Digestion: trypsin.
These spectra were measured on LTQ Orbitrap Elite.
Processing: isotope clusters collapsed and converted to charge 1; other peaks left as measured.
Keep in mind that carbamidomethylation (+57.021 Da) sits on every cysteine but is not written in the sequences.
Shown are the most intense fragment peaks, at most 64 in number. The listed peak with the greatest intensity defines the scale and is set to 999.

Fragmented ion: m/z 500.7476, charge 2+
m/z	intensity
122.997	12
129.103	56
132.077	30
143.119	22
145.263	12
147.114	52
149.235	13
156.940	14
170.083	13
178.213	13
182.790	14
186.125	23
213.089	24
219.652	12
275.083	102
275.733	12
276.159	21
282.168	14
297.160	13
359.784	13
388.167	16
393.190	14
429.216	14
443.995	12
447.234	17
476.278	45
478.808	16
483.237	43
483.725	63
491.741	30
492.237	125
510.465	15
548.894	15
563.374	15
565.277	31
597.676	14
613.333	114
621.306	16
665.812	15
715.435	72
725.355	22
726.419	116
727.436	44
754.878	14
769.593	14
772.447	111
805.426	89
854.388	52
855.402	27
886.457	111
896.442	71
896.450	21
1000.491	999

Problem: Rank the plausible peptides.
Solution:
* NCLHSLEK 99%

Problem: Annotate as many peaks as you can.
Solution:
y1-H2O	129.103
y1	147.114
b2	275.083
y2	276.159
b3	388.167
y4	476.278
precursor-H2O++	491.741
precursor-NH3++	492.237
y5	613.333
y6	726.419
b7	854.388
y7	886.457
precursor	1000.491

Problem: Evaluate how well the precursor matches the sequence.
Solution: m/z calculated: 500.7477. Resulting error: -0.1 ppm.

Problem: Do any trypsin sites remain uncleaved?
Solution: No missed cleavages.

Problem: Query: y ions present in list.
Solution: y1, y2, y4, y5, y6 and y7.